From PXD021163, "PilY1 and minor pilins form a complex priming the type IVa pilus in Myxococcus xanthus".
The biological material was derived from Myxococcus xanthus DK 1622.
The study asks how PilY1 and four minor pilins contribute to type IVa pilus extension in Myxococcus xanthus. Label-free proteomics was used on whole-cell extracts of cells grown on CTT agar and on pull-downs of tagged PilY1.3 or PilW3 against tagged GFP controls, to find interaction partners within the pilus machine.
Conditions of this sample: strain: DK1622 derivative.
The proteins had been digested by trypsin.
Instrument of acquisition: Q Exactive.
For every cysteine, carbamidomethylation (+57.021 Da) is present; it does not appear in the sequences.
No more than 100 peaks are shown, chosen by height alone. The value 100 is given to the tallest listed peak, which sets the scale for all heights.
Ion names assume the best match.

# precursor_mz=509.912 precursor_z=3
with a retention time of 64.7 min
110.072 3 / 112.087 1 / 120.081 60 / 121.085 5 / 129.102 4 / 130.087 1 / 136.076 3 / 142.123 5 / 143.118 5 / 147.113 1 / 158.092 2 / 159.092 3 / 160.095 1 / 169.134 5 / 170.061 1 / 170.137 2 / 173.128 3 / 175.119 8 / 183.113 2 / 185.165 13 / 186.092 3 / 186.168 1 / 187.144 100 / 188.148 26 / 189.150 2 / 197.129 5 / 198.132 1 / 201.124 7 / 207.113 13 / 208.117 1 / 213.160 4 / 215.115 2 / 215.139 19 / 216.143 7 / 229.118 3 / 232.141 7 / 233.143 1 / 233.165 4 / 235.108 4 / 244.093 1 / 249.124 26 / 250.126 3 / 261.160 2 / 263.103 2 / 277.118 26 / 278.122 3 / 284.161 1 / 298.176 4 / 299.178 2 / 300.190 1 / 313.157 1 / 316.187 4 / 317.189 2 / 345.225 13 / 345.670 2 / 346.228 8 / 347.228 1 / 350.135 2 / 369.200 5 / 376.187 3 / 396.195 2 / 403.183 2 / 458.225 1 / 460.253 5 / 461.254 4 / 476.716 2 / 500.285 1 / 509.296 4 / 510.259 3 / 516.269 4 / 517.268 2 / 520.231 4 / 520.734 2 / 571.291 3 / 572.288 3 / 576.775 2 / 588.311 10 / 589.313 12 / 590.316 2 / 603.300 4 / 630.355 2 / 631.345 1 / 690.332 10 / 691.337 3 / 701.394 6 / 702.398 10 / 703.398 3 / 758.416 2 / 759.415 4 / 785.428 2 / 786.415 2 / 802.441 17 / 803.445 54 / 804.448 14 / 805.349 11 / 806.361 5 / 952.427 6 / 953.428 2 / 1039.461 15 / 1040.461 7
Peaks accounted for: {"175.12": "y1", "232.14": "y2", "369.20": "y3", "516.27": "y4", "603.30": "y5", "690.33": "y6", "345.67": "y6^2", "403.18": "y7^2", "952.43": "y8", "476.72": "y8^2", "1039.46": "y9", "520.23": "y9^2", "576.78": "y10^2", "277.12": "b2", "376.19": "b3", "158.09": "y1-NH3", "215.12": "y2-NH3", "249.12": "a2", "300.19": "int VIS", "350.14": "int SFD", "110.07": "immonium H", "112.09": "immonium R-NH3", "120.08": "immonium F", "121.09": "immonium F iso1", "233.14": "y2 iso1", "250.13": "a2 iso1", "278.12": "b2 iso1", "517.27": "y4 iso1", "520.73": "y9^2 iso1", "691.34": "y6 iso1", "953.43": "y8 iso1", "1040.46": "y9 iso1"}
Sequence: FEVISFDSSFHGR
Confidence in the match: 0.99
Mods: none | Molecular formula: C70H98N18O21 | Calculated mass: 1526.7154 Da | Share of listed intensity explained: 32% | Protein: Acetylornithine aminotransferase (argD, P59318) | Taxon: Myxococcus xanthus | Order taken from the database: F1-E2